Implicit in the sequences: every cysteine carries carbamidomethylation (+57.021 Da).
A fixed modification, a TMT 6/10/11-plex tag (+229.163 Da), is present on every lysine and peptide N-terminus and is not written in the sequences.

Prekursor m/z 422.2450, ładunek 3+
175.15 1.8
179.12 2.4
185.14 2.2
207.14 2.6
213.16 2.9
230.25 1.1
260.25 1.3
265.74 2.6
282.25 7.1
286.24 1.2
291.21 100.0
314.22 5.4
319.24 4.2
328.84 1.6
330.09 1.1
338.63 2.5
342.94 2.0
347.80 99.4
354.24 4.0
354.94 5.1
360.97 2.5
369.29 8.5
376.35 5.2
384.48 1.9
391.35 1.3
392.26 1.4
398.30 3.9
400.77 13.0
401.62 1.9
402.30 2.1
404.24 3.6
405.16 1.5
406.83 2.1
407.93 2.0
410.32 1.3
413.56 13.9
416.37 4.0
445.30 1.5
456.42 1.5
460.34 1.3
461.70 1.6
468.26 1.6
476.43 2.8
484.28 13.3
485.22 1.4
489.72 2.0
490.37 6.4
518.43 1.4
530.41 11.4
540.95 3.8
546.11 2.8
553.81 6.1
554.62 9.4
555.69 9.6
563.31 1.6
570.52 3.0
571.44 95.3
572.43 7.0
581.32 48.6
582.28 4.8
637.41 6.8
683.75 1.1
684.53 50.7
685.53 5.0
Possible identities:
  ILDIPDGHR	almost certain
PTMs: only the fixed ones; Calculated mass: 1263.7138 Da; Mass error: -0.5 ppm; Share of listed intensity explained: 70%; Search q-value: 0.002; Residues whose order the peaks leave open: I1-D3, G7-R9
Matched peaks: 291.21 y5++, 347.80 y6++, 369.29 y3, 484.28 y4, 485.22 y4 M+1, 571.44 b3, 572.43 b3 M+1, 581.32 y5, 582.28 y5 M+1, 684.53 b4, 685.53 b4 M+1

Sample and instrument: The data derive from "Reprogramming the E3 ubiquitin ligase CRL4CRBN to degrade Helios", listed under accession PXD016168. Sample organism: Homo sapiens. Experimental condition: run type: fraction series; strain: Jurkat; material: cells; health: T-cell acute lymphoblastic leukemia cell line; time: 4 hours; tmt channels: vehicle (DMSO) x3, ALV1 1 µM, ALV2 1 µM; fraction: 20. Protease: trypsin. Mass spectrometer Orbitrap Fusion Lumos, fragmentation CID. Fragments were measured at unit resolution, so match them within 0.5 m/z.